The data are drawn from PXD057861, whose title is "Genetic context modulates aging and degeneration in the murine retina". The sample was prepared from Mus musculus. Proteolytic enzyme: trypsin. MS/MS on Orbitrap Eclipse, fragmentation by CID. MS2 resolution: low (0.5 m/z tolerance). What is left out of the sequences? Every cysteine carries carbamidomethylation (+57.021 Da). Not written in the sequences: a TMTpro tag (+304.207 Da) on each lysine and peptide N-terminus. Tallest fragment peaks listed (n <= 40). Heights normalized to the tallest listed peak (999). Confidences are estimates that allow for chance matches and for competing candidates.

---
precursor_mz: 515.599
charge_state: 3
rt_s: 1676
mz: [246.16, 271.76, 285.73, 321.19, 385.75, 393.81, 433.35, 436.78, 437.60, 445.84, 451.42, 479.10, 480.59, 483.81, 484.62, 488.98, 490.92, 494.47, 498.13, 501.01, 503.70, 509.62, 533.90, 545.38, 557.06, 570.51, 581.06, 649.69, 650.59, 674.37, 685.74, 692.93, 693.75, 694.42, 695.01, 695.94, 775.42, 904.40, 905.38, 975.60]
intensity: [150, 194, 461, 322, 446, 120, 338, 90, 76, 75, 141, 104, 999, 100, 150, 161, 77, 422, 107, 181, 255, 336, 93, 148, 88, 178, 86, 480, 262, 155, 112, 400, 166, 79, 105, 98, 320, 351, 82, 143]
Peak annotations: y(4) at 545.38 | y(5) at 674.37 | y(6) at 775.42 | y(7) at 904.40 | y(8) at 975.60 | y(9)²⁺ at 557.06 | b(1) at 433.35 | b(2) at 570.51 | b(2)²⁺ at 285.73 | b(3)²⁺ at 321.19 | b(4)²⁺ at 385.75 | b(6)²⁺ at 501.01 | b(7)²⁺ at 581.06 | precursor-H2O³⁺ at 509.62 | y(7) 13C at 905.38
Interpretation: QHAETECPLR (99%)
Explained intensity: 42%; Cleavages seen: 7 of 9; Source protein: TRAF-type zinc finger domain-containing protein 1 (Trafd1, Q3UDK1); Residues: 77-86; Neutral mass: 1543.775 Da; Residues whose order the peaks leave open: P8-R10